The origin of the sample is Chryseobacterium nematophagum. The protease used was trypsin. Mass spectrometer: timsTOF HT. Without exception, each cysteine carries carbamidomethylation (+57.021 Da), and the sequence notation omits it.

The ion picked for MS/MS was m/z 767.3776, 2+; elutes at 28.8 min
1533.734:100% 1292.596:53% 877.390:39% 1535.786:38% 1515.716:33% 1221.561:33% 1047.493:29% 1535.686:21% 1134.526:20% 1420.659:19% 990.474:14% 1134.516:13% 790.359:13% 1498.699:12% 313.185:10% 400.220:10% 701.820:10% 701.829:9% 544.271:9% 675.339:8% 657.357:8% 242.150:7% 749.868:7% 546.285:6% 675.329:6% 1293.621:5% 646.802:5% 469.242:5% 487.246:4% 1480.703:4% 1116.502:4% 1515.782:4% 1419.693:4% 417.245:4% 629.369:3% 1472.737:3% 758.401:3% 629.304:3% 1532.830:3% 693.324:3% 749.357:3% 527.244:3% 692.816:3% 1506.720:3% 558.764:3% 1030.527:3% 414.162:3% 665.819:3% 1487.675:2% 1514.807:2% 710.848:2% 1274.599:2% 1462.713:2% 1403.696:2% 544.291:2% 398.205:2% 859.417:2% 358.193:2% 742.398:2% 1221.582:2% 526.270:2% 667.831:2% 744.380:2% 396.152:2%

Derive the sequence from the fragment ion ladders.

From precursor m/z 767.3776 and charge 2+, the neutral mass comes to 1532.741 Da.

y series, C-terminal end first, starting from the mass of water plus a proton (19.018):
y? 417.245: +398.227 = a gap, left open
y? 546.285: +129.040 = E
y? 675.329: +129.044 = E
y? 790.359: +115.030 = D
y? 877.390: +87.031 = S
y? 990.474: +113.084 = L/I
y? 1047.493: +57.019 = G
y? 1134.526: +87.033 = S
y? 1221.561: +87.035 = S
y? 1292.596: +71.035 = A
y? 1420.659: +128.063 = Q
From the last y ion to the whole peptide (MH+): 113.09 = L/I

b ladder from the N-terminus, baseline proton = 1.007:
b2 242.150: +241.143 = a gap that fits L/I + Q (order open)
b3 313.185: +71.035 = A
b4 400.220: +87.035 = S
b5 487.246: +87.026 = S
b6 544.271: +57.025 = G
b7 657.357: +113.086 = L/I
b8 744.380: +87.023 = S
b9 859.417: +115.037 = D

The steps fix LQASSGLSDEE[gap 398.227], where a mass stands for residues that they leave open. Read L as L or I.

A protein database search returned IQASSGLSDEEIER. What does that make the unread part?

398.227 = IER (calculated 398.228)
Total: 1532.732 Da calculated, 1532.741 Da from the precursor.

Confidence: very high
Ions assigned: 417.245 [y3], 546.285 [y4], 675.329 [y5], 790.359 [y6], 877.390 [y7], 990.474 [y8], 1047.493 [y9], 1134.526 [y10], 1221.561 [y11], 1292.596 [y12], 646.802 [y12^2+], 1420.659 [y13], 242.150 [b2], 313.185 [b3], 400.220 [b4], 487.246 [b5], 544.271 [b6], 657.357 [b7], 744.380 [b8], 859.417 [b9], 1116.502 [y10-18], 558.764 [y10-18^2+], 1274.599 [y12-18], 701.829 [y13-18^2+], 469.242 [b5-18], 527.244 [b6-17], 1533.734 [p]